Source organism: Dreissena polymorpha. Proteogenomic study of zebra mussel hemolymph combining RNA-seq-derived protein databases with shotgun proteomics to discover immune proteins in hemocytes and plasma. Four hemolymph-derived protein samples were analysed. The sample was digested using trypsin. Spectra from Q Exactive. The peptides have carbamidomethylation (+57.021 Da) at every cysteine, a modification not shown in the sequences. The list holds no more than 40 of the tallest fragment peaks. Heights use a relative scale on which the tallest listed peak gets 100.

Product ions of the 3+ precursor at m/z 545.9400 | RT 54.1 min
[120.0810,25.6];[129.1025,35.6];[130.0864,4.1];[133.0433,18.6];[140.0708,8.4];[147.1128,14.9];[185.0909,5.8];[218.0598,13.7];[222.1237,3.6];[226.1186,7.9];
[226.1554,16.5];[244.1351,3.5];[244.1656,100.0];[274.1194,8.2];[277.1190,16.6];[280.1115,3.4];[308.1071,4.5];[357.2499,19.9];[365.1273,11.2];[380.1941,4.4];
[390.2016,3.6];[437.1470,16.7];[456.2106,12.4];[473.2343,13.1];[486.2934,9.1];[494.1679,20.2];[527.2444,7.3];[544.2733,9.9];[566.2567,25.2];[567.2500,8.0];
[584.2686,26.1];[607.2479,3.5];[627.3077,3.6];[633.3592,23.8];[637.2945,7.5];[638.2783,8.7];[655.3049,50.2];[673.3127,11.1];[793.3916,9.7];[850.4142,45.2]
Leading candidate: ETDKQALGCFELPK (99%)
Intensity explained: 83% | Cleavages seen: 8 of 13
Fragment annotation: F immonium = 120.0810 | y1-H2O = 129.1025 | y1-NH3 = 130.0864 | C(cam) immonium = 133.0433 | y1 = 147.1128 | internal GC = 218.0598 | y2-H2O = 226.1554 | y2 = 244.1656 | internal FE = 277.1190 | internal CF-CO = 280.1115 | internal CF = 308.1071 | y3 = 357.2499 | internal GCF = 365.1273 | internal FEL = 390.2016 | internal CFE = 437.1470 | b4-H2O = 456.2106 | internal TDKQ = 473.2343 | y4 = 486.2934 | internal GCFE = 494.1679 | b10-NH3(2+) = 567.2500 | b5-H2O = 584.2686 | y5 = 633.3592 | b6-H2O = 655.3049 | b6 = 673.3127 | y6 = 793.3916 | y7 = 850.4142